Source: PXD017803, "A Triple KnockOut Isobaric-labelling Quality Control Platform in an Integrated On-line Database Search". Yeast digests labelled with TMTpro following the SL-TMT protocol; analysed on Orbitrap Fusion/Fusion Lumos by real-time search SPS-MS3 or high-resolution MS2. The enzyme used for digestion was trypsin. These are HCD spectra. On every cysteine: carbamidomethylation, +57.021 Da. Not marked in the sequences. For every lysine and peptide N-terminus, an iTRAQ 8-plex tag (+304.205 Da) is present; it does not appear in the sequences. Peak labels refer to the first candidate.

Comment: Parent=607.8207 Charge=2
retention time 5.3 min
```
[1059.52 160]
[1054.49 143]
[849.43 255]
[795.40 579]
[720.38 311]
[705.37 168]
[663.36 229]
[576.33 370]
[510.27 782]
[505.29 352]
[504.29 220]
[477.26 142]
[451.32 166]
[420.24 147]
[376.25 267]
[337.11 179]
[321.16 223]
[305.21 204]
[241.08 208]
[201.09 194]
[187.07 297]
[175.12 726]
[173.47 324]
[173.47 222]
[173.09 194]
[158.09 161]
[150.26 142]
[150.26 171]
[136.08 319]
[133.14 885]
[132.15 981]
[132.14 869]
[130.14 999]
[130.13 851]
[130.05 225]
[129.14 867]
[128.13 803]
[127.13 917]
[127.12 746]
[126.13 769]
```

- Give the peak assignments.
  175.12 is y1, 510.27 is y4, 795.40 is y7, 420.24 is b1, 477.26 is b2, 705.37 is b4, 158.09 is y1-NH3, 321.16 is y2-NH3, 136.08 is Y immonium, 305.21 is intact tag

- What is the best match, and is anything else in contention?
  DGIDTAYR
Conf.: very strong

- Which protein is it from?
  Alanine--tRNA ligase, mitochondrial (ALA1, P40825), residues 318 to 325.

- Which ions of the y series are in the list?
  y1, y4 and y7.

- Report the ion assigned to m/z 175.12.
  The peak at m/z 175.12 comes from y1, that is, the last residue (R), charge 1+.